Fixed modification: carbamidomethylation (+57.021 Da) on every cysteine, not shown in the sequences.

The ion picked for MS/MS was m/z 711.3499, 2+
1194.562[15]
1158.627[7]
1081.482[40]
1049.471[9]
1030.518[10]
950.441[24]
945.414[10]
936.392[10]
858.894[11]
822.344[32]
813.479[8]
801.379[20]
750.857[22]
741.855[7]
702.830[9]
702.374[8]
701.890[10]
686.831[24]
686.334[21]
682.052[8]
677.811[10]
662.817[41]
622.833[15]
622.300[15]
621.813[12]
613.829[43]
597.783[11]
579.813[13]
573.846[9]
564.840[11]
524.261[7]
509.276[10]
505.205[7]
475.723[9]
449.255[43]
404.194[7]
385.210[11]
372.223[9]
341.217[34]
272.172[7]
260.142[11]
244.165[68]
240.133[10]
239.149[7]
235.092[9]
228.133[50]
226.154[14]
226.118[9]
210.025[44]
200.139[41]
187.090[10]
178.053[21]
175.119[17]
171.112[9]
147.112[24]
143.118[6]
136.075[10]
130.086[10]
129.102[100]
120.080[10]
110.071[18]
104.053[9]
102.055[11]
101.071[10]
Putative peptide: NLIMKGTEMCPK
Conf.: 99%
Elemental formula: C59H104N16O18S3 | Calculated monoisotopic mass: 1420.6877 Da | Precursor mass error: -1.7 ppm | Cleavages seen: 7 of 11 | Residues the ladder does not order: N1-L2, G6-M9
Assigned peaks: immonium E = 102.055, immonium M = 104.053, y1-18 = 129.102, y1-17 = 130.086, y1 = 147.112, a2 = 200.139, y2-18 = 226.154, b2 = 228.133, y2 = 244.165, b3 = 341.217, y3 = 404.194, y8(2+) = 475.723, y10(2+) = 597.783, precursor-17(2+) = 702.830, y7 = 822.344, y8 = 950.441, y9 = 1081.482, y10 = 1194.562

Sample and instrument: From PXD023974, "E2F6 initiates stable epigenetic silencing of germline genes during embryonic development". Derived from Mus musculus. Sample details: strain: E14TG2a embryonic stem cells; material: nuclear extract; genotype: control (no tagged E2F6); treatment: anti-HA immunoprecipitation. The mass spectrometer was Q Exactive Plus.